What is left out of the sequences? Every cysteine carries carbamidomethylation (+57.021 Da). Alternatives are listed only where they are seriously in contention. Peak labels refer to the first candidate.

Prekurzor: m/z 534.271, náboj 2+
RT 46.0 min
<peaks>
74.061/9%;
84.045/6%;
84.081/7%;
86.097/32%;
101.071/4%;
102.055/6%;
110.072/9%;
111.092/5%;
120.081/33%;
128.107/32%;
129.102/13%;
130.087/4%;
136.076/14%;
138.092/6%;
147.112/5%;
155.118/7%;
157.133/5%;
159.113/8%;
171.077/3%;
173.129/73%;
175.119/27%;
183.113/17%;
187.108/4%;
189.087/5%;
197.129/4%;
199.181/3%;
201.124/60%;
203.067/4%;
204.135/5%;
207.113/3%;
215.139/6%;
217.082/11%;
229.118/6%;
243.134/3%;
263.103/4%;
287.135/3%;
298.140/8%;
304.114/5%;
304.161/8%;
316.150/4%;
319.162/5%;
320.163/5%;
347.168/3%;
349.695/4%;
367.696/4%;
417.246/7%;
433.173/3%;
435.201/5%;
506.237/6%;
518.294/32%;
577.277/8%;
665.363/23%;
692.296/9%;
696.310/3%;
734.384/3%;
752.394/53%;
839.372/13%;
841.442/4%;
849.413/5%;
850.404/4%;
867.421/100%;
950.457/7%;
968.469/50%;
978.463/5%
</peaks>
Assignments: 74.061 imm T, 84.045 imm E-H2O, 86.097 imm L/I, 102.055 imm E, 120.081 imm F, 173.129 a2, 175.119 y1, 183.113 b2-H2O, 189.087 TD-CO internal, 197.129 TI-H2O internal, 201.124 b2, 203.067 DS internal, 215.139 TI internal, 217.082 TD internal, 243.134 IE internal, 287.135 y2-NH3, 298.140 b3-H2O, 304.114 TDS internal, 304.161 y2, 316.150 b3, 367.696 y6-H2O 2+, 417.246 y3, 518.294 y4, 665.363 y5, 734.384 y6-H2O, 752.394 y6, 849.413 y7-H2O, 867.421 y7, 950.457 y8-H2O, 968.469 y8
Leading candidate: VTDSFTIER - 99%
Elemental formula: C46H74N12O17
Intensity explained: 73%
Cleavages seen: 8 of 8
Neutral mass: 1066.527 Da
Residues whose order the peaks leave open: none

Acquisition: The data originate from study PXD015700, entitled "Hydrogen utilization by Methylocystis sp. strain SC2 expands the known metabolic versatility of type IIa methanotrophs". Sample: Methylocystis hydrogenophila. Sample conditions: strain: SC2; material: cells. Enzymatic digestion was performed using trypsin. Instrument of acquisition: Q Exactive.